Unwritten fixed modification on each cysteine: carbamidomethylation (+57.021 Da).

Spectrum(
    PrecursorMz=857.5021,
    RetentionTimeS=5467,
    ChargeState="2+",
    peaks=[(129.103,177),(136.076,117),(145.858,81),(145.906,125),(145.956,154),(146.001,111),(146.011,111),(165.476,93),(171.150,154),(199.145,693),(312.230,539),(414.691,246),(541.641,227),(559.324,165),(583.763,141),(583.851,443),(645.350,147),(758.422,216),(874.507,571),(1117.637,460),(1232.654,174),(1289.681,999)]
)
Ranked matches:
  VVLIGDSGVGKSNLLSR, 90%
Modified residues: none
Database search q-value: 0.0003
Residues whose order the peaks leave open: S7-V9, G10-R17
Assignments: 1289.681 [y13], 199.145 [b2], 874.507 [y8], 312.230 [b3], 1117.637 [y11], 758.422 [y15²⁺], 1232.654 [y12], 559.324 [y11²⁺], 171.150 [a2], 645.350 [y13²⁺]

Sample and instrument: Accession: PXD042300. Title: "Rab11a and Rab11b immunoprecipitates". Sample: Homo sapiens. Conditions of this sample: strain: HEK293T; material: cell lysate immunoprecipitate; genotype: transient overexpression of 3xFLAG-RAB11B; treatment: pull-down bait: FLAG-RAB11B; extract: anti-FLAG M2 immunoprecipitate, SDS-PAGE in-gel trypsin digest. The digestion used trypsin. Spectra from Q Exactive HF, fragmentation method HCD.